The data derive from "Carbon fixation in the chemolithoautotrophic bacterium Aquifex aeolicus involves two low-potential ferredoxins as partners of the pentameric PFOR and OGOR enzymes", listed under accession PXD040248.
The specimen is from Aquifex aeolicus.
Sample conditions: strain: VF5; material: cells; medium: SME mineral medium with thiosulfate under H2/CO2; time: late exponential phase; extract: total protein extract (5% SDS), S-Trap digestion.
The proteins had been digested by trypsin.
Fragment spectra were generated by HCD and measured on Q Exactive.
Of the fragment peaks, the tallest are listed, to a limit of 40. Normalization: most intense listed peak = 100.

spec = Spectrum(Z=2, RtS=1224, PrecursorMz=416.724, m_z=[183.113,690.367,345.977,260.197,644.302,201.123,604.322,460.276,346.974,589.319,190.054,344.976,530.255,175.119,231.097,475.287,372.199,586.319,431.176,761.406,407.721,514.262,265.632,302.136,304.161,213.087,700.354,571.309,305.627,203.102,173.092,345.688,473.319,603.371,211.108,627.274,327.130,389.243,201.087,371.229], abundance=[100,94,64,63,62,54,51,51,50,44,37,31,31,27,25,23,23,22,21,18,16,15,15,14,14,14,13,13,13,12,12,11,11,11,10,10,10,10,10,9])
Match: AATEAELK
Confidence: confident
Other contenders: none in contention
Calculated mass: 831.4338 Da; Share of listed intensity explained: 34%; Bonds covered: 6 of 7; Protein: Chaperonin GroEL (groEL, O67943); Protein positions: 383-390; Taxon: Aquifex aeolicus; Precursor neutral mass: 831.433 Da; Order not fixed by the main ion series: L7-K8
Interpreted peaks: 260.197 y2, 302.136 ATE internal, 345.688 y6²⁺, 371.229 y3-H2O, 372.199 y7-H2O²⁺, 389.243 y3, 407.721 precursor-H2O²⁺, 431.176 TEAE internal, 460.276 y4, 571.309 y5-H2O, 589.319 y5, 690.367 y6, 761.406 y7